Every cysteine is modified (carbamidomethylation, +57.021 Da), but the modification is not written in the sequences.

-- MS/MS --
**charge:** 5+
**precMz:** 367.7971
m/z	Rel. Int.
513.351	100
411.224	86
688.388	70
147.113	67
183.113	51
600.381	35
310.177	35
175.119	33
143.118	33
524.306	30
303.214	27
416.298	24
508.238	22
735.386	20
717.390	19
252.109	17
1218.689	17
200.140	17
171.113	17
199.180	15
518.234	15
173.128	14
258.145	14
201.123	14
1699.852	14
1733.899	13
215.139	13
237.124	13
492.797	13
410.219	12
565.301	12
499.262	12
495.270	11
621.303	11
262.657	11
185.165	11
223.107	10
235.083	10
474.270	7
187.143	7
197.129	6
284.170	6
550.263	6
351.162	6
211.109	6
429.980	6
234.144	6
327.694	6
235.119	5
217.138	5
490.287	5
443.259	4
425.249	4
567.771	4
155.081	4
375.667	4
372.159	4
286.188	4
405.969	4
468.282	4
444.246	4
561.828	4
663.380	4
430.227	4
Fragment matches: y1 (175.119), y3-NH3++ (200.140), y2-NH3 (286.188), y2 (303.214), y3 (416.298), y8++ (443.259), y9++ (492.797), y4 (513.351), y5 (600.381), y11 (1218.689), y15 (1733.899)
Hits:
1) TNHYTPHVEGVSPLKR (firm)
Modifications: none
Calculated monoisotopic mass: 1833.9486 Da
Explained intensity: 27%
Backbone bonds with an ion: 9 of 15
From protein: Putative H/ACA ribonucleoprotein complex subunit 4 (dkc-1, O17919)
Position in protein: 54-69
Neutral mass: 1833.949 Da
Stretches of unproven order: N2-T5, P6-H7, E9-V11

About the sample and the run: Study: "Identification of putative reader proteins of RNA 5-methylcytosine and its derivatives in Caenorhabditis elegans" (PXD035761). The origin of the sample is Caenorhabditis elegans. The sample: material: whole worm lysate, RNA bait pulldown; time: gravid adult; medium: NGM plates with E. coli HB101. Proteins were cut into peptides with trypsin. The measurements were made on Q Exactive. Fragment peaks have been charge-reduced to 1+ wherever their charge could be determined.